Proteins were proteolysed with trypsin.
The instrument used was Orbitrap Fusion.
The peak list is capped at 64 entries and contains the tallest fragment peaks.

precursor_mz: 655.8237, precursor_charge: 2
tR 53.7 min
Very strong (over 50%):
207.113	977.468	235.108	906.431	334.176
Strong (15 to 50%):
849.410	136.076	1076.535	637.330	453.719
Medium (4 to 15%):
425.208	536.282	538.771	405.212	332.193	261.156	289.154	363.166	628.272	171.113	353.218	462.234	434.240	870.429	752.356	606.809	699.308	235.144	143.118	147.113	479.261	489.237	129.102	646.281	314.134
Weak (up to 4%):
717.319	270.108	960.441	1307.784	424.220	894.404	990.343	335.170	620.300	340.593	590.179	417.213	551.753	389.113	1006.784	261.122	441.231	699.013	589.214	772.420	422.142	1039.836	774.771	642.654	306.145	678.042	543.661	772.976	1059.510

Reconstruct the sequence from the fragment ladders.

At charge 2+, a precursor m/z of 655.8237 gives a neutral mass of 1309.633 Da.

Beginning at water plus a proton (19.018), read the y ions from the C-terminus:
y1 147.113: +128.095 = K
y2 261.156: +114.043 = N
y3 332.193: +71.037 = A
y4 479.261: +147.068 = F
y5 536.282: +57.021 = G
y6 637.330: +101.048 = T
y7 752.356: +115.026 = D
y8 849.410: +97.054 = P
y9 906.431: +57.021 = G
y10 977.468: +71.037 = A
y11 1076.535: +99.067 = V
Gap from the last y ion to MH+: 234.11 = a gap that fits A + Y, or F + S, or H + P (order open)

Starting from a proton (1.007), the b series reads from the N-terminus:
b2 235.108: +234.101 = a gap that fits A + Y, or F + S, or H + P (order open)
b3 334.176: +99.068 = V
b4 405.212: +71.036 = A
b5 462.234: +57.022 = G

Together the steps give [gap 234.101]VAGPDTGFANK, with each open stretch written as its mass.

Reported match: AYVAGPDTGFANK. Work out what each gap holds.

AY weighs 234.100, for the gap of 234.101.
Whole peptide: calculated 1309.630 Da, measured 1309.633.

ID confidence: confident
Matched peaks: 147.11 (y1), 261.16 (y2), 332.19 (y3), 479.26 (y4), 536.28 (y5), 637.33 (y6), 752.36 (y7), 849.41 (y8), 425.21 (y8(2+)), 906.43 (y9), 453.72 (y9(2+)), 977.47 (y10), 489.24 (y10(2+)), 1076.54 (y11), 538.77 (y11(2+)), 620.30 (y12(2+)), 235.11 (b2), 334.18 (b3), 405.21 (b4), 462.23 (b5), 129.10 (y1-H2O), 960.44 (y10-NH3), 1059.51 (y11-NH3), 207.11 (a2), 434.24 (a5), 143.12 (internal-VA-CO), 171.11 (internal-VA), 270.11 (internal-GPD), 306.15 (internal-TGF), 314.13 (internal-PDT), 136.08 (imm. Y)